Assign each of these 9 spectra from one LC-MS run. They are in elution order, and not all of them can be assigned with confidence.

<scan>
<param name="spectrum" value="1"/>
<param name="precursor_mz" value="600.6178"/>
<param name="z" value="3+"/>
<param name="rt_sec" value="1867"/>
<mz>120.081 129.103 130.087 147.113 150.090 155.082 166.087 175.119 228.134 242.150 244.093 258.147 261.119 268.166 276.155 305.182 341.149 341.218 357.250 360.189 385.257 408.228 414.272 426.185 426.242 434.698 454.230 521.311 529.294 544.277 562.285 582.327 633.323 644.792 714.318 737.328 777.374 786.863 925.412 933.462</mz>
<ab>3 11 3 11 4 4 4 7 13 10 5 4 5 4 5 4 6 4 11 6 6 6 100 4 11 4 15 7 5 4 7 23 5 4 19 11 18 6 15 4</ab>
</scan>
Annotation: y1-H2O+ (129.10), y1-NH3+ (130.09), y1+ (147.11), b3+ (228.13), y2-H2O+ (258.15), y2+ (276.16), y10++ (644.79), y12++ (737.33), y13++ (786.86)
ID: GGIVNASK(cam)EEHETDEK
P(correct): 15%
Other possibilities: GGIVNASKEEH(cam)ETDEK (confidence 10%)
Same sequence; the site is what is uncertain.
Precursor neutral mass: 1798.832 Da

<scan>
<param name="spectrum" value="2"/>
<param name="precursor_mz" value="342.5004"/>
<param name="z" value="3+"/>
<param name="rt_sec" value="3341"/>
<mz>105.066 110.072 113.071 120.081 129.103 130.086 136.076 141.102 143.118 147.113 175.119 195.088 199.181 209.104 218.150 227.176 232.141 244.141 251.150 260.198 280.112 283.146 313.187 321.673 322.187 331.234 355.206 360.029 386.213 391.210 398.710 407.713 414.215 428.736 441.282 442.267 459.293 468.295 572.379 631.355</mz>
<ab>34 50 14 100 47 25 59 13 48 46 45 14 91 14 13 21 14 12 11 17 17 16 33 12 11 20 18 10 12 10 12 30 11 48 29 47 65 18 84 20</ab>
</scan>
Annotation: imm. H (110.07), imm. F (120.08), y1-H2O+ (129.10), y1-NH3+ (130.09), imm. Y (136.08), y1+ (147.11), y2+ (218.15), internal-IHA (322.19), y3+ (355.21), internal-YIH (414.22), y4+ (468.30), y5+ (631.36)
ID: SC(cam)FYIHAK
P(correct): 90%
Modifications: carbamidomethylation on C2
Monoisotopic mass: 1024.4800 Da
Share of listed intensity explained: 34%
Precursor neutral mass: 1024.479 Da

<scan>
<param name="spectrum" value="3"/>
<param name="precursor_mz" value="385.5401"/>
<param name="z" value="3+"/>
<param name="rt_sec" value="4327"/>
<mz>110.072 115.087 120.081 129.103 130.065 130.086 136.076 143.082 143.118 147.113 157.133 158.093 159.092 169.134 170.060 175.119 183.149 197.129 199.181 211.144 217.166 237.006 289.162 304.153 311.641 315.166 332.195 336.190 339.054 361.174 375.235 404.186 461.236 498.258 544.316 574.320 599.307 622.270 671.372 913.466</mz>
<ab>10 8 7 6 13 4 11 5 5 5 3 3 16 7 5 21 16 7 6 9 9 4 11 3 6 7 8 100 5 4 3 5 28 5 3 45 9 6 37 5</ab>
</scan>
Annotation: imm. H (110.07), a2+ (115.09), b2+ (143.08), y1-NH3+ (158.09), imm. W (159.09), y1+ (175.12), y3+ (498.26), y4+ (599.31), y8+ (913.47)
ID: AAVGSGLTWHR
P(correct): 80%
Precursor neutral mass: 1153.598 Da

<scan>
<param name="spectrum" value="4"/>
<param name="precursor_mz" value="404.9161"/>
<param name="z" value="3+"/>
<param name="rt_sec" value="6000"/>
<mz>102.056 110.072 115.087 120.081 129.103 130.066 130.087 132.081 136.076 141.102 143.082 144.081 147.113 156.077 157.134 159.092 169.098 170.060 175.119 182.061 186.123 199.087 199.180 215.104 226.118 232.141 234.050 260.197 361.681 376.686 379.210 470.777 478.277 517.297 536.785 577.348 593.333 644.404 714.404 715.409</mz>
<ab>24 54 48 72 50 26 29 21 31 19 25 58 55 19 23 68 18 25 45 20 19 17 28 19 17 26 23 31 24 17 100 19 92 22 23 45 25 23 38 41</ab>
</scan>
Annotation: imm. E (102.06), a2+ (115.09), y1-H2O+ (129.10), y1-NH3+ (130.09), b2+ (143.08), y1+ (147.11), y2+ (260.20), y8-NH3++ (470.78), y6+ (644.40)
ID: AALQK(cam)ALAELK
P(correct): 30%
Other possibilities: AALQKALAE(cam)LK (confidence 5%)
Same sequence; the site is what is uncertain.
Precursor neutral mass: 1211.726 Da

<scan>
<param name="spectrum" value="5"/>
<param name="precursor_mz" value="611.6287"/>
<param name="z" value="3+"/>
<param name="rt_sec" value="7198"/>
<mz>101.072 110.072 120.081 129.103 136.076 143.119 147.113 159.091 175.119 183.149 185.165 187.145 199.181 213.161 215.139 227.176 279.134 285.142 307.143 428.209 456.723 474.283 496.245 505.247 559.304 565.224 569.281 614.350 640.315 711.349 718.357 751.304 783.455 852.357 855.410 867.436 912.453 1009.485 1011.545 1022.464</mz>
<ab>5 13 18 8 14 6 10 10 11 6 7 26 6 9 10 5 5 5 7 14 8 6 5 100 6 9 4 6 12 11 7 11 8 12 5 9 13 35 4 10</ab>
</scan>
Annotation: y1-H2O+ (129.10), y1+ (147.11), imm. W (159.09), a2+ (183.15), y2+ (307.14), y4+ (565.22), b6+ (569.28), b7+ (640.32), b8+ (711.35), y5+ (751.30), y6+ (852.36), b10+ (867.44), y8+ (1022.46)
ID: LPPGGM(ox)AAVGLTWEEC(cam)K isolated at M+1
P(correct): 99%
Modifications: oxidation on M6 and carbamidomethylation on C16
Monoisotopic mass: 1830.8644 Da
Share of listed intensity explained: 25%
Precursor neutral mass: 1831.864 Da (M+1 peak)

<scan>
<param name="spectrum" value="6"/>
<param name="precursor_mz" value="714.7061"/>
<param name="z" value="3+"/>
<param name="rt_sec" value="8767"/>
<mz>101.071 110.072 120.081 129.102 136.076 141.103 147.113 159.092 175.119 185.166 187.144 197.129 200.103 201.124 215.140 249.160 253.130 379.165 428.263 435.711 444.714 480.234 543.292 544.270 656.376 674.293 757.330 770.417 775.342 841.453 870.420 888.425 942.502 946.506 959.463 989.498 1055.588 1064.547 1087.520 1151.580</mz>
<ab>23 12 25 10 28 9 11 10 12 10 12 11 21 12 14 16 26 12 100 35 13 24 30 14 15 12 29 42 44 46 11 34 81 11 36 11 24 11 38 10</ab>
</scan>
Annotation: imm. Q (101.07), y1+ (175.12), internal-TL-CO (187.14), internal-PV (197.13), internal-AQ (200.10), internal-TL (215.14), b7-H2O++ (379.17), y4+ (428.26), b8-H2O++ (435.71), b8++ (444.71), b9++ (480.23), y5+ (543.29), b10++ (544.27), y6+ (656.38), b6+ (674.29), b7-H2O+ (757.33), y7+ (770.42), b7+ (775.34), y8+ (841.45), b8-H2O+ (870.42), b8+ (888.43), y9+ (942.50), b9+ (959.46), y10+ (1055.59), b10+ (1087.52)
ID: K(cam)AC(cam)ADATLAQITANIDPVGR
P(correct): 55%
Other possibilities: KAC(cam)AD(cam)ATLAQITANIDPVGR (confidence 15%)
Same sequence; the site is what is uncertain.
Precursor neutral mass: 2141.096 Da

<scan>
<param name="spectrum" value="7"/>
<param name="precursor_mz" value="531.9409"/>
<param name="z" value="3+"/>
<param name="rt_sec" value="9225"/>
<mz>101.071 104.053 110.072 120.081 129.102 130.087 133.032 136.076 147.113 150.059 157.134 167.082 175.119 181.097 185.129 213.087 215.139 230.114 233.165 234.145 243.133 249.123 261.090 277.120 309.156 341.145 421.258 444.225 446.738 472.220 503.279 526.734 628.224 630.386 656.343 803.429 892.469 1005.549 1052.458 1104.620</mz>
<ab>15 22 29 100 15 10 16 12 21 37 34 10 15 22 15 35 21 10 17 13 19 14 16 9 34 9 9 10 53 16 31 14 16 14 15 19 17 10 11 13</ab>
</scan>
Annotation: imm. Q (101.07), imm. M (104.05), y1-H2O+ (129.10), y1-NH3+ (130.09), y1+ (147.11), b2-NH3+ (213.09), b2+ (230.11), y2-NH3+ (277.12), b3-H2O+ (341.15), y7++ (446.74), y8++ (503.28), y7+ (892.47), y8+ (1005.55), y9+ (1104.62)
ID: TQEEVIKQVNEM(ox)K isolated at M+2
P(correct): 85%
Modifications: oxidation on M12
Monoisotopic mass: 1590.7923 Da
Share of listed intensity explained: 33%
Protein: Lectin, mannose binding 1 like (LMAN1L, Q5F3E6)
Location: 388-400
Precursor neutral mass: 1592.801 Da (M+2 peak)

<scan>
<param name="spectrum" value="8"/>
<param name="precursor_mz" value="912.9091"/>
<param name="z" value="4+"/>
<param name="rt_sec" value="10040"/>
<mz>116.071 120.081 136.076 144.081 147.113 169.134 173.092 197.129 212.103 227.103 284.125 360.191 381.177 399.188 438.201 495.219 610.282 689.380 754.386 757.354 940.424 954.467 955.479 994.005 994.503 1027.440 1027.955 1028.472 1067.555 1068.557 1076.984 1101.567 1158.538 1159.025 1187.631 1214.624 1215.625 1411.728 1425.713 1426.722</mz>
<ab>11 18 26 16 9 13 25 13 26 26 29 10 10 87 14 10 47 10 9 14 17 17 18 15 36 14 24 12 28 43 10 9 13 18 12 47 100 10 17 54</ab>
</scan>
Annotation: imm. F (120.08), imm. Y (136.08), y1+ (147.11), internal-PVY (360.19), y7-H2O++ (399.19), y16++ (940.42), y18++ (1027.44), y19++ (1076.98), y20++ (1158.54)
ID: WYN(deam)GNNNTATPVYVSSPTWENHNSVFMDAGFK
P(correct): 40%
Other possibilities: WYNGNNN(deam)TATPVYVSSPTWENHNSVFMDAGFK (confidence 5%); WYNGN(deam)NNTATPVYVSSPTWENHNSVFMDAGFK (confidence 5%); WYNGNN(deam)NTATPVYVSSPTWENHNSVFMDAGFK (confidence 5%)
Precursor neutral mass: 3647.607 Da

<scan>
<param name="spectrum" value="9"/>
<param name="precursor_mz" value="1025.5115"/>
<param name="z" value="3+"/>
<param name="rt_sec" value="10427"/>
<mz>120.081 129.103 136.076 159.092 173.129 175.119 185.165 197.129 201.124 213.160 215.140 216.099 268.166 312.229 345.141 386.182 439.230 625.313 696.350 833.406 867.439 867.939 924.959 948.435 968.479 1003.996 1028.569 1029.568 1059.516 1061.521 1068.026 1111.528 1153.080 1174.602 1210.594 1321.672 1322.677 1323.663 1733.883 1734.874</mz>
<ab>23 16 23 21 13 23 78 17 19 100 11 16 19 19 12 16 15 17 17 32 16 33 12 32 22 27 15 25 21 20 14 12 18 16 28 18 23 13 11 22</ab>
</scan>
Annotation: imm. F (120.08), imm. Y (136.08), imm. W (159.09), internal-VT-CO (173.13), y1+ (175.12), a2+ (185.17), internal-VT (201.12), b2+ (213.16), internal-TN (216.10), b3+ (312.23), internal-TNE (345.14), y3+ (439.23), y4+ (625.31), y5+ (696.35), y6+ (833.41), y14++ (867.44), y14++ isotope (867.94), y15++ (924.96), y7+ (948.44), y16++ (968.48), y17++ (1004.00), y18-NH3++ (1059.52), y8+ (1061.52), y18++ (1068.03), y20++ (1153.08), y9+ (1174.60), y10+ (1321.67), y10+ isotope (1322.68), b13-H2O+ (1323.66), y14+ (1733.88), y14+ isotope (1734.87)
ID: VIVTNENGLQASN(deam)PDSIFLIDHAWTYR
P(correct): 98%
Modifications: deamidation on N13
Monoisotopic mass: 3073.5145 Da
Share of listed intensity explained: 82%
Precursor neutral mass: 3073.513 Da

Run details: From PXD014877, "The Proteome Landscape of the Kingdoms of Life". A survey of the proteomes of about 100 taxonomically diverse organisms from all kingdoms of life (bacteria, archaea, protists, fungi, plants, animals), measured with one standardized workflow using a microstructured chromatography column. Eukaryotic digests were split into 8 high-pH reversed-phase fractions, while prokaryotes were measured as single runs. The data are used to compare proteome composition across species and to train peptide property prediction. Automated in-StageTip (PreOmics iST) lysis, reduction and alkylation at 95 °C, trypsin/LysC digestion; eukaryotic peptides fractionated into 8 high-pH reversed-phase fractions; nanoLC on uPAC micropillar columns, label-free DDA on Q Exactive HF-X. Conditions of this sample: organism: Gallus gallus; fraction: high-pH fraction 7. Digestion of the proteins employed trypsin. The spectra were recorded with HCD fragmentation.